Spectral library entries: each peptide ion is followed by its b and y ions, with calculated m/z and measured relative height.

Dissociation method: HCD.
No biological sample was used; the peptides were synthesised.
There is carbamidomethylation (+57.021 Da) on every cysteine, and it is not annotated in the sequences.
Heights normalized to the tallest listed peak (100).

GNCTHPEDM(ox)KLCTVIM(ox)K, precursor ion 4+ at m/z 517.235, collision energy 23
147.113	3	y1
172.072	17	b2
332.102	4	b3
407.232	5	y3
440.735	1	y7^2
499.577	26	y12^3
545.263	15	y13^3
570.209	3	b5
578.300	6	y9^2
578.946	38	y14^3
607.348	1	y5
632.289	100	y15^3
635.814	2	y10^2
748.862	12	y12^2

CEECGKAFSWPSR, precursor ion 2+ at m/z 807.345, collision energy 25
175.119	33	y1
290.081	33	b2
359.204	100	y3
419.123	39	b3
545.283	27	y4
579.154	19	b4
598.287	17	y10^2
632.315	63	y5
662.809	45	y11^2
727.330	15	y12^2
764.270	25	b6
779.383	57	y6
850.421	90	y7
982.376	17	b8
1035.537	40	y9
1195.568	34	y10
1255.487	30	b10
1324.610	36	y11

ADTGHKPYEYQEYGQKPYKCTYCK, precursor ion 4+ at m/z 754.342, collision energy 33
147.113	15	y1
187.071	31	b2
307.143	42	y2
470.207	10	y3
482.199	29	b5
500.230	20	b9^2
532.583	10	y12^3
560.252	53	y8^2
571.254	18	y4
581.762	14	b10^2
610.294	40	b6
624.299	16	y9^2
645.791	28	b11^2
710.312	26	b12^2
716.839	38	y11^2
731.285	25	y5
798.371	85	y12^2
862.892	93	y13^2
926.921	30	y14^2
999.453	32	b9
1008.453	37	y15^2
1119.496	100	y8
1162.516	11	b10
1203.032	16	y18^2

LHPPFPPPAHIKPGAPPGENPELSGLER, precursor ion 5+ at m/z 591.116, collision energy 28
175.119	10	y1
251.150	100	b2
281.153	4	y5^2
304.162	4	y2
337.695	2	y6^2
345.192	3	b6^2
348.203	3	b3
393.719	3	b7^2
417.246	5	y3
442.245	6	b8^2
445.256	2	b4
450.743	24	y8^2
474.267	36	y4
477.763	4	b9^2
546.293	2	b10^2
561.299	87	y5
592.324	12	b5
603.670	3	b18^3
646.684	10	b19^3
674.383	87	y6
684.699	21	b20^3
689.377	1	b6
690.364	2	y20^3
697.849	2	y13^2
717.050	2	b21^3
779.438	5	b15^2
786.430	5	b7
803.426	11	y7
836.440	2	y24^3
883.471	3	b26^3
883.482	3	b8
900.479	9	y8
905.002	1	b18^2
954.520	5	b9
969.523	5	b19^2
1014.521	9	y9
1026.544	4	b20^2

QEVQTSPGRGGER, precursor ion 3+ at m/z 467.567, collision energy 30
175.119	13	y1
258.108	13	b2
357.177	5	b3
364.694	28	y7^2
408.210	37	y8^2
418.204	4	y4
458.733	100	y9^2
522.763	98	y10^2
572.297	92	y11^2
636.818	21	y12^2

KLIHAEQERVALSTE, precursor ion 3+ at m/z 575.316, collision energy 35
148.060	100	y1
242.186	5	b2
246.668	3	b4^2
249.108	48	y2
282.187	1	b5^2
336.140	3	y3
346.708	3	b6^2
355.270	15	b3
492.329	17	b4
553.309	16	b9^2
563.366	3	b5
602.844	14	b10^2
638.362	70	b11^2
685.339	3	y12^2
692.409	3	b6
694.904	45	b12^2
738.420	39	b13^2
775.431	5	y7
788.944	6	b14^2
820.468	2	b7
904.473	1	y8
949.510	1	b8
1032.532	1	y9
1105.611	1	b9
1161.575	1	y10
1275.717	1	b11

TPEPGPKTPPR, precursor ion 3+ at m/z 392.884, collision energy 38
175.119	39	y1
185.116	11	y3^2
199.108	67	b2
272.172	21	y2
299.687	4	y5^2
328.150	4	b3
348.214	26	y6^2
369.224	79	y3
376.724	39	y7^2
425.251	100	y8^2
470.272	54	y4
489.772	4	y9^2
538.298	6	y10^2
598.367	16	y5
695.420	22	y6
752.441	24	y7
849.494	41	y8

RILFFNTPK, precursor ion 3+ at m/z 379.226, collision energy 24
147.113	8	y1
244.166	37	y2
270.192	28	b2
303.666	8	y5^2
345.213	13	y3
377.200	6	y6^2
383.277	100	b3
459.256	33	y4
530.345	83	b4
606.325	64	y5
677.413	7	b5
753.393	18	y6
791.456	2	b6